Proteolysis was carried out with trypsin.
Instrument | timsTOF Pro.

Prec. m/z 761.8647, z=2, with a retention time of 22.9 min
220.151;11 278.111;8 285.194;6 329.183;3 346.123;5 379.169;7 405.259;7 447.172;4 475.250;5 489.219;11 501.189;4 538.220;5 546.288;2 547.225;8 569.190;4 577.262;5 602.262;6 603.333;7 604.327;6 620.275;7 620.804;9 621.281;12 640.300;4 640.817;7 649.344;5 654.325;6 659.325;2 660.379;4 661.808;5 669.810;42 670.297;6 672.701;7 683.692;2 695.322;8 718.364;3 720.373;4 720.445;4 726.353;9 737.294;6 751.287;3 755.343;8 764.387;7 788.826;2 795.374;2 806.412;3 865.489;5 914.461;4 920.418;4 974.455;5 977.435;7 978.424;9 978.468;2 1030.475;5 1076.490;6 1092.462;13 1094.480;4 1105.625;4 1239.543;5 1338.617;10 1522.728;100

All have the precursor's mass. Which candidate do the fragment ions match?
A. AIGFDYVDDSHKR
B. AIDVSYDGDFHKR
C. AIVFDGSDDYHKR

C, peptide AIVFDGSDDYHKR. Matching the b and y ions to the spectrum gives 3 for A, 3 for B and 12 for C.

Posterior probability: 99%
Ion assignments:
1522.728 precursor
669.810 y11 2+
1092.462 y9
489.219 y8 2+
1338.617 y11
726.353 y12 2+
603.333 y4
620.275 y10 2+
977.435 y8
538.220 y9-NH3 2+
1239.543 y10
920.418 y7
718.364 y5
546.288 b5